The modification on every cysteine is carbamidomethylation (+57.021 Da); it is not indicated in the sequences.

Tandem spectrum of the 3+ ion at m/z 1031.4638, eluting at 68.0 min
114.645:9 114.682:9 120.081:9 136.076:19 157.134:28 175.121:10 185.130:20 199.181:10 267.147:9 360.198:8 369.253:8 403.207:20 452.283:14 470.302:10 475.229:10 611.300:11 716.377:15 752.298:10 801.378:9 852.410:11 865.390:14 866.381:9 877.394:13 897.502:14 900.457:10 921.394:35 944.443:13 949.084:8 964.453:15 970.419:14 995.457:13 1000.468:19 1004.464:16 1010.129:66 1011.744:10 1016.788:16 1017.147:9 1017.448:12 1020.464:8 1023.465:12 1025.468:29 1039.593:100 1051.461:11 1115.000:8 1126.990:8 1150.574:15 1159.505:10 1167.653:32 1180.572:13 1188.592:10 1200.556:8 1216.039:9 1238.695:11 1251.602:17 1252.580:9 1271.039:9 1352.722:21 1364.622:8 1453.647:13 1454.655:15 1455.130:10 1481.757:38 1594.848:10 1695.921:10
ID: ALYDAELSQMQTHISDTSVVLSM(ox)DNNR with a potassium ion in place of a proton (+37.956 Da) (unlocalised) (possible, 40%)
Explained peaks:
ion	m/z
imm(Y)	136.076
a2	157.134
y1	175.121
b2	185.130
y3	403.207
y6	752.298
y15^2	852.410
y7	865.390
y8-CH4SO	900.457
b16^2	921.394
y8	964.453
precursor-CH4SO^3	1010.129
y18-H2O^2	1023.465
precursor-H2O^3	1025.468
y10	1150.574
y11	1251.602
y22-NH3^2	1252.580
y13	1453.647
y25^2	1454.655

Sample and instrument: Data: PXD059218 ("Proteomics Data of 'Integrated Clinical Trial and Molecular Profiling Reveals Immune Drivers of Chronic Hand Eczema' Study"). The material is from Homo sapiens. The enzyme used for digestion was trypsin. MS instrument: Orbitrap Exploris 480 | fragmentation: HCD.